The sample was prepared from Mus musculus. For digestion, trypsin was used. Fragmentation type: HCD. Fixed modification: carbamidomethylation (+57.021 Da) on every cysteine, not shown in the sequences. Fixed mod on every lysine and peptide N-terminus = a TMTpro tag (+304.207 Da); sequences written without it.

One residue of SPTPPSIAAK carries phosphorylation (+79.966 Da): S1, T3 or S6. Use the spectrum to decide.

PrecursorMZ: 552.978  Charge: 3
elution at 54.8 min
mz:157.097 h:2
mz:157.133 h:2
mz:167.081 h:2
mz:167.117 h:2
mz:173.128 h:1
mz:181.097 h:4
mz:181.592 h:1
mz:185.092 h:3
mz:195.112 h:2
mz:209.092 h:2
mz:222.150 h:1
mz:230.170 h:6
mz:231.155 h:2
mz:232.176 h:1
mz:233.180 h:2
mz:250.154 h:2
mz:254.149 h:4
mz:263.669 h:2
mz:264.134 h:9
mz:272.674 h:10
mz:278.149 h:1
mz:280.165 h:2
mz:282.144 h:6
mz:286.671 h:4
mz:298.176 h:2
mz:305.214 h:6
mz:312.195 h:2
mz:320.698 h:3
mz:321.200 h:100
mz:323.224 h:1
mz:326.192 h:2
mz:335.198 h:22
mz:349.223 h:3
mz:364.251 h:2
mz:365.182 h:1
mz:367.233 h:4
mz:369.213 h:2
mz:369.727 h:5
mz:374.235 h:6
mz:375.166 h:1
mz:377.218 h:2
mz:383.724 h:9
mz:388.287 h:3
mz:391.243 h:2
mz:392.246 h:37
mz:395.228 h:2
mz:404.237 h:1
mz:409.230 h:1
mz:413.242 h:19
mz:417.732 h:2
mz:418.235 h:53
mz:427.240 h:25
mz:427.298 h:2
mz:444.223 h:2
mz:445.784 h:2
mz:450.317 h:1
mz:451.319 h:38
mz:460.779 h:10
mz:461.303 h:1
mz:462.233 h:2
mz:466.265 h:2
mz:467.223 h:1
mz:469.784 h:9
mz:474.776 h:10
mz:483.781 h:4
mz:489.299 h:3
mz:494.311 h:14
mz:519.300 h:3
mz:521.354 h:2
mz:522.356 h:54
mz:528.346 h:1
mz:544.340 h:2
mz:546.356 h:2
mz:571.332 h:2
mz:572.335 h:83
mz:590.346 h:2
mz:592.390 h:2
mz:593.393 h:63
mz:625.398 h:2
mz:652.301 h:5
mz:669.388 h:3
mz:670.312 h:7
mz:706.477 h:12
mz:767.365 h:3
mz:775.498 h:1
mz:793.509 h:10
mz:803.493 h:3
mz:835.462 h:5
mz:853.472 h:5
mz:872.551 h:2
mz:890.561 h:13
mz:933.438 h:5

Placement on T3 fits b1+ at 392.246 and b2+ at 489.299; placement on S1 does not. Placement on T3 fits y7++ at 494.311, y5+ at 793.509 and y6+ at 890.561; placement on S6 does not. With the modification at T3, the peptide reads SPT[+79.9663]PPSIAAK.

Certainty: highly likely
Alternatives: S[+79.9663]PTPPSIAAK, less likely
Peak annotations, taking the likeliest candidate:
m/z 157.097: int. PS-CO
m/z 167.081: int. PS-H2O
m/z 167.117: int. PP-CO
m/z 185.092: int. PS
m/z 195.112: int. PP
m/z 264.134: int. PPS-H2O
m/z 280.165: int. PSI-H2O
m/z 282.144: int. PPS
m/z 298.176: int. PSI
m/z 305.214: cleaved tag
m/z 364.251: a1+
m/z 369.213: int. PSIA
m/z 392.246: b1+
m/z 395.228: int. PPSI
m/z 445.784: y6++
m/z 451.319: y1+
m/z 461.303: a2+
m/z 466.265: int. PPSIA
m/z 489.299: b2+
m/z 494.311: y7++
m/z 522.356: y2+
m/z 572.335: b3-H3PO4+
m/z 593.393: y3+
m/z 652.301: b3-H2O+
m/z 669.388: b4-H3PO4+
m/z 670.312: b3+
m/z 706.477: y4+
m/z 767.365: b4+
m/z 775.498: y5-H2O+
m/z 793.509: y5+
m/z 853.472: b6-H3PO4+
m/z 872.551: y6-H2O+
m/z 890.561: y6+
m/z 933.438: b6-H2O+